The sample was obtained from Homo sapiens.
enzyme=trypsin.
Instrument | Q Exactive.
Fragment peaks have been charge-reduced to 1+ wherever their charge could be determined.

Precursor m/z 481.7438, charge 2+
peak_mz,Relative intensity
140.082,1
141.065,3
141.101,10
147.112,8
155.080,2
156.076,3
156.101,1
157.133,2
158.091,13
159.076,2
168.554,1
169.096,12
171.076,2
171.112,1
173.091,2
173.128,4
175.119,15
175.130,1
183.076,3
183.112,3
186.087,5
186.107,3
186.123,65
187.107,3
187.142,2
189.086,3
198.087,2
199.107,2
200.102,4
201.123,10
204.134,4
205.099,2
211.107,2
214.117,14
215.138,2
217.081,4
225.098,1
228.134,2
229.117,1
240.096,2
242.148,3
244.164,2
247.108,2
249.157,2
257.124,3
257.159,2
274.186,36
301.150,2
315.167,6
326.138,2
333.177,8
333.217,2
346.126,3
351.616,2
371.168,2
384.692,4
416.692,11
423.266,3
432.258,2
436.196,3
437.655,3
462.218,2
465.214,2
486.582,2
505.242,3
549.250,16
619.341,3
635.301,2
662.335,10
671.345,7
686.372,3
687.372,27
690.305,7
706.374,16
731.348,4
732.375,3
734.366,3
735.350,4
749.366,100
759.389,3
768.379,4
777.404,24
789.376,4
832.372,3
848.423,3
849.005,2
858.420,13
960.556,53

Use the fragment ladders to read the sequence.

The neutral mass calculated from the precursor m/z 481.7438 and charge 2+ is 961.473 Da.

Take water plus a proton (19.018) as the start and read the y series from the C-terminus:
y1 147.112: +128.094 = K
y2 204.134: +57.022 = G
y3 333.177: +129.043 = E
y4 462.218: +129.041 = E
y5 549.250: +87.032 = S
y6 662.335: +113.085 = L/I
y7 749.366: +87.031 = S
y8 848.423: +99.057 = V
What remains between the final y ion and the whole peptide (MH+)? 114.06 = N

From the N-terminus, the b series, with one proton (1.007) as its origin:
b2 214.117: +213.110 = tentatively G + R, or N + V, order unknown
b3 301.150: +87.033 = S

The peptide that matches is NVSLSEEGK, with a calculated mass of 961.472 Da. The ladders do not distinguish L from I.

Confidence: 99%
Identified fragments: 147.112 y1 | 186.123 a2 | 187.107 y2-17 | 204.134 y2 | 214.117 b2 | 301.150 b3 | 315.167 y3-18 | 333.177 y3 | 346.126 internal-SEE | 462.218 y4 | 549.250 y5 | 662.335 y6 | 731.348 y7-18 | 749.366 y7 | 848.423 y8